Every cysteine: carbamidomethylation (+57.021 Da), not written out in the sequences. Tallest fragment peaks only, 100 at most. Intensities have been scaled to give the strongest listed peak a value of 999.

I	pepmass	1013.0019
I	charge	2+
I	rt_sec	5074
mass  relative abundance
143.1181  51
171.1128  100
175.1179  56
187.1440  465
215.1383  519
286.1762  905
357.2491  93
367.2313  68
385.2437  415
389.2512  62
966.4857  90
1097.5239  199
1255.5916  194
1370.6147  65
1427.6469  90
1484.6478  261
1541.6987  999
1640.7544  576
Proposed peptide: TIAVVGGGDSAMEEATFLTR 0.99
Elemental formula: C86H141N23O31S; Calculated monoisotopic mass: 2023.9885 Da; Neutral mass: 2023.989 Da
Peaks accounted for: 175.1179: y1; 389.2512: y3; 966.4857: y8; 1097.5239: y9; 1255.5916: y11; 1370.6147: y12; 1427.6469: y13; 1484.6478: y14; 1541.6987: y15; 1640.7544: y16; 215.1383: b2; 286.1762: b3; 385.2437: b4; 367.2313: b4-H2O; 187.1440: a2; 357.2491: a4; 143.1181: AV-CO internal; 171.1128: AV internal

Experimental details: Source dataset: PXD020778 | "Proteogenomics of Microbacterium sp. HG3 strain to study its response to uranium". Origin (species): Microbacterium sp. Sample details: strain: HG3. Digestion enzyme: trypsin. Instrument: Q Exactive HF.